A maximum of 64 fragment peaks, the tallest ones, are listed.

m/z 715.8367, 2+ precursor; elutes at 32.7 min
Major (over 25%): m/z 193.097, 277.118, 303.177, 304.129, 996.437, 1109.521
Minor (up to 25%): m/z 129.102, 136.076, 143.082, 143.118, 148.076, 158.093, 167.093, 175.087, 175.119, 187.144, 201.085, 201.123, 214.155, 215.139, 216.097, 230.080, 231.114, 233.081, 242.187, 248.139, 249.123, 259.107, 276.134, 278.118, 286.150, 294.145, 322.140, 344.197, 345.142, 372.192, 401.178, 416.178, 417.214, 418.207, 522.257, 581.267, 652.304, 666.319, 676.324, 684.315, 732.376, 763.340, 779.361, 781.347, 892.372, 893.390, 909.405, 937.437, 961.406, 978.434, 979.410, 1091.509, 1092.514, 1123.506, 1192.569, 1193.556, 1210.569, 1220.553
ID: (+57.02)-YTISQEAYDQR (80%)
Observed mass: 1429.659 Da
Peak identities: immonium Y = 136.076 | y1-NH3 = 158.093 | y1 = 175.119 | TI-CO internal = 187.144 | a1 = 193.097 | EA internal = 201.085 | IS internal = 201.123 | TI internal = 215.139 | SQ internal = 216.097 | y2-NH3 = 286.150 | a2 = 294.145 | y2 = 303.177 | b2-H2O = 304.129 | b2 = 322.140 | SQE internal = 345.142 | y3-NH3 = 401.178 | SQEA internal = 416.178 | b3-H2O = 417.214 | y3 = 418.207 | b4 = 522.257 | y4 = 581.267 | y5 = 652.304 | y6-H2O = 763.340 | b6 = 779.361 | y6 = 781.347 | y7-NH3 = 892.372 | y7 = 909.405 | y8-H2O = 978.434 | y8-NH3 = 979.410 | y8 = 996.437 | y9-H2O = 1091.509 | y9-H2O 13C = 1092.514 | y9 = 1109.521 | y10-H2O = 1192.569 | y10 = 1210.569

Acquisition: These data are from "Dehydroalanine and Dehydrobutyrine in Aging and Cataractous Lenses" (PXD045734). Source organism: Homo sapiens. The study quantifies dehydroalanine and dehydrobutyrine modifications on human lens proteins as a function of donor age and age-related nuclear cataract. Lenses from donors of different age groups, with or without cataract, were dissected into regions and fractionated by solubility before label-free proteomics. Recorded for this sample: material: lens fiber cells; extract: urea-insoluble fraction; lens region: cortex. Digestion: trypsin. Fragmentation was carried out by HCD, with Q Exactive as the instrument.